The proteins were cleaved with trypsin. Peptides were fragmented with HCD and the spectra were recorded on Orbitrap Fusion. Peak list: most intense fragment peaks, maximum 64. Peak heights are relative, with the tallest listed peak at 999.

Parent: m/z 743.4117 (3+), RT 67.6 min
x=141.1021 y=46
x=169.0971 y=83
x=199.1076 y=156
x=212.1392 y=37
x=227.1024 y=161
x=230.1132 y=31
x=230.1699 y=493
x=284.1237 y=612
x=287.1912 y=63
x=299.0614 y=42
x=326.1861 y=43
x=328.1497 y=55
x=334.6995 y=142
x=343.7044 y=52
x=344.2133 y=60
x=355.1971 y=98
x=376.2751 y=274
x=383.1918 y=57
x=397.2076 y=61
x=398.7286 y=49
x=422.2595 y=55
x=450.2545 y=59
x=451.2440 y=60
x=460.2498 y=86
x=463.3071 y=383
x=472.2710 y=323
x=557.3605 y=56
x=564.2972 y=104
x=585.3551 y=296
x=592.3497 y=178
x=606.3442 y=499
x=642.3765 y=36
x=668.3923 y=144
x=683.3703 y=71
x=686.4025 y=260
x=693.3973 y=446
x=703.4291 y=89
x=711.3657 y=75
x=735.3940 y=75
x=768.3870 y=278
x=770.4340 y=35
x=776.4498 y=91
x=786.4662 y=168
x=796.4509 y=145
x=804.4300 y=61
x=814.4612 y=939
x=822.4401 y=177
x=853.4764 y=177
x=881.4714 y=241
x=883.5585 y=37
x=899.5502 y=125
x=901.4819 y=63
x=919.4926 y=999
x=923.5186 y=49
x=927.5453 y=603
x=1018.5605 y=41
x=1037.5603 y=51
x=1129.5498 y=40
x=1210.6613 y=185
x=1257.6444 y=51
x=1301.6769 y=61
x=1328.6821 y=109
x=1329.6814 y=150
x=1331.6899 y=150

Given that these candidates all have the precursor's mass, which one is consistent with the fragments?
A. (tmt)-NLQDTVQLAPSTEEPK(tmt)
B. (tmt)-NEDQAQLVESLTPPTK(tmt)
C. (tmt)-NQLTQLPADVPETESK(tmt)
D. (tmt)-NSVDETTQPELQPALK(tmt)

The answer is (tmt)-NQLTQLPADVPETESK(tmt), option C. Matched b and y fragment ions: 6 for A, 2 for B, 16 for C and 2 for D.

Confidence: 99%
Fragment matches: 141.1021 internal PA-28; 169.0971 internal PA; 199.1076 internal PE-28; 227.1024 internal PE; 230.1132 internal TQ; 230.1699 whole tag; 284.1237 internal PAD; 328.1497 internal PET; 344.2133 b1; 376.2751 y1; 383.1918 internal PADV; 397.2076 internal LPAD; 451.2440 y6-18^2+; 460.2498 y6^2+; 463.3071 y2; 472.2710 b2; 557.3605 a3; 585.3551 b3; 592.3497 y3; 668.3923 b4-18; 686.4025 b4; 693.3973 y4; 786.4662 a5; 796.4509 b5-18; 804.4300 y5-18; 814.4612 b5; 822.4401 y5; 899.5502 a6; 901.4819 y6-18; 919.4926 y6; 927.5453 b6; 1018.5605 y7; 1210.6613 b9; 1301.6769 y10